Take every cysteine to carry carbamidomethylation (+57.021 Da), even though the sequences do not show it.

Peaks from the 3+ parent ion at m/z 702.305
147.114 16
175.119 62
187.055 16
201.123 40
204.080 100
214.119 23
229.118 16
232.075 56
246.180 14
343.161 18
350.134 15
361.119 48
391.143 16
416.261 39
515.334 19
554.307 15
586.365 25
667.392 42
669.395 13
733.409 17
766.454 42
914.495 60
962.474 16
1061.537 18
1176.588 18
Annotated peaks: a2 204.080; b2 232.075; b3 361.119; y1 147.114; internal GEY 350.134; y2 246.180
Rank 1: CAELCGEYHSM(+15.99)MLFNVK - 50%; CAELCGEYHSMM(+15.99)LFNVK - 40%
Too few site-determining ions to place the modification firmly.
Neutral mass: 2103.893 Da

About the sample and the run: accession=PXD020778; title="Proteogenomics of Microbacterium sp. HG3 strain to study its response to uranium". The sample derives from Microbacterium sp. Digest: trypsin. The instrument used was Q Exactive HF.